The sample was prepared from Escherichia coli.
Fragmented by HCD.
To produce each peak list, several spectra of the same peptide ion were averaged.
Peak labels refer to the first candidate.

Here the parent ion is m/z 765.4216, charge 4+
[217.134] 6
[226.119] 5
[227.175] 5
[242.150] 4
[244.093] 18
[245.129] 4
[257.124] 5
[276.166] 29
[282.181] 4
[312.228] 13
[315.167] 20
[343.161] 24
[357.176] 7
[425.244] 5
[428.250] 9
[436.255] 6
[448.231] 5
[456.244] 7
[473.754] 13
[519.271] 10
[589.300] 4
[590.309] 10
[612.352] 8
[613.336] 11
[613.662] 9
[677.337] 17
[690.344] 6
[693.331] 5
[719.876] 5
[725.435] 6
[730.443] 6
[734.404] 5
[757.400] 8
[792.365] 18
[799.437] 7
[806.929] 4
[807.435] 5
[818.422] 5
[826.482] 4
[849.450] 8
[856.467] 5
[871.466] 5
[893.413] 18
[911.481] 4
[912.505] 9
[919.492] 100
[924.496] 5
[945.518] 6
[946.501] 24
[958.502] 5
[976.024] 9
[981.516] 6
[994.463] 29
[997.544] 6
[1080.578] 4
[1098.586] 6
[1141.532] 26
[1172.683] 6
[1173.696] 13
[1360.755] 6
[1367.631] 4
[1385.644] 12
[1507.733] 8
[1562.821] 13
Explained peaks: y4 436.26, y7 734.40, y8 849.45, y9 946.50, y9++ 473.75, y14 1507.73, y15++ 818.42, y17++ 924.50, b6 612.35, b7 725.44, b8 826.48, b10 997.54, b11 1098.59, y11-NH3++ 589.30, b11-H2O 1080.58
Likeliest peptide: KMAPALLTGNTIVIKPSEFTPN(deam)NAIAFAK
Reliability: 75%
Lower-ranked matches: KMAPALLTGNTIVIKPSEFTPNN(deam)AIAFAK (confidence 10%)
Too few site-determining ions to place the modification firmly.
Protein match: Lactaldehyde dehydrogenase (aldA, P25553)
Protein positions: 162-190
Organism: Escherichia coli